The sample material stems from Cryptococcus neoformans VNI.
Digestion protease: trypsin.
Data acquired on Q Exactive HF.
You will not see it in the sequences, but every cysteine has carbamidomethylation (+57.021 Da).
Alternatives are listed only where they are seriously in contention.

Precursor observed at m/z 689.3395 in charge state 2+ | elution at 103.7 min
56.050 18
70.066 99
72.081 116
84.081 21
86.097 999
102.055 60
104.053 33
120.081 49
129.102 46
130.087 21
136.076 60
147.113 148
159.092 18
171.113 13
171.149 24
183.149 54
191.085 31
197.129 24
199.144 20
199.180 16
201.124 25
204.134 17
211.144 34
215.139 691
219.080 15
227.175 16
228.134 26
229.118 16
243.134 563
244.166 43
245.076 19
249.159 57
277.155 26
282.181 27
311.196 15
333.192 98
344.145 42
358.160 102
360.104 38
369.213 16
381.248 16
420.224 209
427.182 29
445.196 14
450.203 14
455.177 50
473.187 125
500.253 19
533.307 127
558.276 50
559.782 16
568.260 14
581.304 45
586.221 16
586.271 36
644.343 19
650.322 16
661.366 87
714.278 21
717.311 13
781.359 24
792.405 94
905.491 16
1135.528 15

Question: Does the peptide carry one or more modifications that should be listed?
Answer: The answer is no.

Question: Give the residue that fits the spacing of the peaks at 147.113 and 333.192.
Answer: Peak-to-peak difference 186.079; matches tryptophan (W), residue mass 186.079.

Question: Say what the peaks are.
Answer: y1 +K = 147.11, y2 +W = 333.19, y3 +S = 420.22, y4 +L = 533.31, y5 +Q = 661.37, y6 +M = 792.41, y7 +L = 905.49, b2 +LE = 243.13, b3 +D = 358.16, b4 +D = 473.19, b5 +L = 586.27, b6 +M = 717.31, y1-H2O = 129.10, y1-NH3 = 130.09, y5-NH3 = 644.34, b4-H2O = 455.18, b5-H2O = 568.26, a2 = 215.14, a4 = 445.20, a5 = 558.28, int. LS = 201.12, int. DL = 229.12, int. ED = 245.08, int. DDL = 344.15, int. EDD = 360.10, Imm-K-NH3 = 84.08, Imm-L/I = 86.10, Imm-E = 102.06, Imm-M = 104.05, Imm-W = 159.09

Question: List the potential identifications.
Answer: {"LEDDLMQLSWK": "99%"}

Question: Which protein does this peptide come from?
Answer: Uncharacterized protein (CNAG_02400, J9VMH9), residues 34 to 44.

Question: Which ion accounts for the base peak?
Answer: That peak, m/z 86.097, is Imm-L/I: the immonium ion of leucine or isoleucine.

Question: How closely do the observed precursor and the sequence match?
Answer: Error in ppm: -0.1 (calculated m/z 689.3396).